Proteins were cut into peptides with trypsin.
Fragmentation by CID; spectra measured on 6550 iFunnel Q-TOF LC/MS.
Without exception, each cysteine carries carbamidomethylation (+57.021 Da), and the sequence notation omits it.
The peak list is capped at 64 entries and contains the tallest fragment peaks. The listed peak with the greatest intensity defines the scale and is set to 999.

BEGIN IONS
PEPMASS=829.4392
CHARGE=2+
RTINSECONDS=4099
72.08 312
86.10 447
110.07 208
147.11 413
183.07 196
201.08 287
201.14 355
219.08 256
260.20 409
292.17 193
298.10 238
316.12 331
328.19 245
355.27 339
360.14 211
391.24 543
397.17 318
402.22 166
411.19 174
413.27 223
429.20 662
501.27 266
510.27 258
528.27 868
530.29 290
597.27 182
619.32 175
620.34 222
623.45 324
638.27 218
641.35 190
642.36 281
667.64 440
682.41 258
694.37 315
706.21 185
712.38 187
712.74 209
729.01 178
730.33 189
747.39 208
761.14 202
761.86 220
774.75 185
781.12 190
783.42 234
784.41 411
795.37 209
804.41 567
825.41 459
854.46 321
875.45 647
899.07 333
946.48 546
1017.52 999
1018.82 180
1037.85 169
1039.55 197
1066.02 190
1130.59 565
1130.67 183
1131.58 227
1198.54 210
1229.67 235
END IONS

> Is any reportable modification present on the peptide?
No reportable modification.

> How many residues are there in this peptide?
It has 16 residues.

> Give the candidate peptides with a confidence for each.
EADIVIAAAGQPMMIK
Chance of being right: 0.99
Alternative assignments: nothing close

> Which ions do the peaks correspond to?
{"Imm-V": 72.08, "Imm-L/I": 86.10, "y(1)": 147.11, "b(2)": 201.08, "y(2)": 260.20, "b(3)-H2O": 298.10, "b(3)": 316.12, "int PMM": 360.14, "y(3)": 391.24, "b(4)-H2O": 411.19, "b(4)": 429.20, "b(5)": 528.27, "y(5)": 619.32, "b(6)": 641.35, "b(7)-H2O": 694.37, "b(7)": 712.38, "y(6)": 747.39, "b(8)": 783.42, "y(7)": 804.41, "b(9)": 854.46, "y(8)": 875.45, "y(9)": 946.48, "y(10)": 1017.52, "b(11)": 1039.55, "y(11)": 1130.59, "y(12)": 1229.67}

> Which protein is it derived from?
Bifunctional protein FolD (L484_009083, W9R8B6, Morus notabilis), residues 175 to 190.

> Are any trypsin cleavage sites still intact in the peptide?
None present.

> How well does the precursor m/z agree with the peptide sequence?
Calc. m/z 829.4362, error +3.6 ppm.